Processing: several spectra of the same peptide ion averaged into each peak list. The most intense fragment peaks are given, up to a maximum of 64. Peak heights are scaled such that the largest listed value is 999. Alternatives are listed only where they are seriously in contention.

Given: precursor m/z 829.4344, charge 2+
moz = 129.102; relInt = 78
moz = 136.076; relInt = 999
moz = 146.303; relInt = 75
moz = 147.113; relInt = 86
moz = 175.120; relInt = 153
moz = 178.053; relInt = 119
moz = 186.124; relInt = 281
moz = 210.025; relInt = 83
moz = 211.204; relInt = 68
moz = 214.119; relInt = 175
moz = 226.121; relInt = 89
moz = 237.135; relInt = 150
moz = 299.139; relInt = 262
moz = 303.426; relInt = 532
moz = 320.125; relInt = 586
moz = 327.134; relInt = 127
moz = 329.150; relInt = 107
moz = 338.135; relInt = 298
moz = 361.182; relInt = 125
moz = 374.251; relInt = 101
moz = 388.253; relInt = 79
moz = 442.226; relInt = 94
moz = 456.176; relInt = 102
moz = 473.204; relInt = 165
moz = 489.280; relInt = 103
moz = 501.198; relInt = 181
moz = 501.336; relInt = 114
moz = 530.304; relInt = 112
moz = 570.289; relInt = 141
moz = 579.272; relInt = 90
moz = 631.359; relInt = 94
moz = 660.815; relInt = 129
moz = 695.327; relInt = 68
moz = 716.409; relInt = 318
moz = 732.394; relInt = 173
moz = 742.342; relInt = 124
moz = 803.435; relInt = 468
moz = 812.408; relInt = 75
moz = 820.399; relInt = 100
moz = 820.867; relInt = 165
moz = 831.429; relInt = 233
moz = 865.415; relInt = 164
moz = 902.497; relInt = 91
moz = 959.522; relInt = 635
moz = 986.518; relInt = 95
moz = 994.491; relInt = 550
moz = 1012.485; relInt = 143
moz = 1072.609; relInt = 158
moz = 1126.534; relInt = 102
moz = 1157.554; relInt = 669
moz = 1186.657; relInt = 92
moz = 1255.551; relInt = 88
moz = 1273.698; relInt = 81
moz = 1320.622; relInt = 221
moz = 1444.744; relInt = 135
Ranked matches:
1) NVGNSNLGVATTGQGIR: 0.99
Modifications: none | Formula: C67H116N24O25 | Intensity explained: 24% | Bond coverage: 11 of 16
Peak identities:
- 175.120: y1
- 530.304: y5
- 631.359: y6
- 732.394: y7
- 803.435: y8
- 902.497: y9
- 959.522: y10
- 1072.609: y11
- 1186.657: y12
- 1273.698: y13
- 1444.744: y15
- 214.119: b2
- 186.124: a2

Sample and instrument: Material from Escherichia coli was analysed. MS/MS fragmentation: HCD.